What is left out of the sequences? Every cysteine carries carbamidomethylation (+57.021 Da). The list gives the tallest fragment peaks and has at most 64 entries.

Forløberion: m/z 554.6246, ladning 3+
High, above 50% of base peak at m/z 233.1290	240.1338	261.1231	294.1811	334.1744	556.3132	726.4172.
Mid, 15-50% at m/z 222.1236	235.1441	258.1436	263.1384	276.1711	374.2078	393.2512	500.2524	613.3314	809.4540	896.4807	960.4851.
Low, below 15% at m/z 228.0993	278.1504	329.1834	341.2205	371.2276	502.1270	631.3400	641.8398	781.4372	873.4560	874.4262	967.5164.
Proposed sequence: EKPYIASM[+15.9949]GIYVFK [99%]
PTMs: oxidation on M8
Cleavages seen: 8 of 13
Protein: Glucose-1-phosphate adenylyltransferase (glgC, B1XLF1)
Protein positions: 203-216
Order not shown by the fragments: E1-K2, P3-I5, G9-I10, F13-K14
Marked peaks:
294.1811  y2 +FK
393.2512  y3 +V
556.3132  y4 +Y
726.4172  y6 +GI
873.4560  y7 +M[+15.9949]
960.4851  y8 +S
258.1436  b2 +EK
631.3400  b5 +PYI
276.1711  y2-H2O
809.4540  y7-CH4SO
240.1338  b2-H2O
500.2524  b4-H2O
613.3314  b5-H2O
233.1290  int(PY-CO)
235.1441  int(YV-CO)
261.1231  int(PY)
263.1384  int(YV)
334.1744  int(GIY)
374.2078  int(PYI)

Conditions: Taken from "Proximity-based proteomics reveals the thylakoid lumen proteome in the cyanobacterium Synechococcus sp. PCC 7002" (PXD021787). Organisms in this study: Synechococcus sp. and Picosynechococcus sp. PCC 7002. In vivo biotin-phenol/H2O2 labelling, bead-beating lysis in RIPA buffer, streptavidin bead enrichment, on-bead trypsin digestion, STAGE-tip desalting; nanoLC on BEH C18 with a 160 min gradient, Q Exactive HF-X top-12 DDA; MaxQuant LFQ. enzyme=trypsin. Analysis was carried out on Q Exactive HF-X. Multiply charged fragments may be listed at their singly charged m/z, since the data were charge-deconvoluted.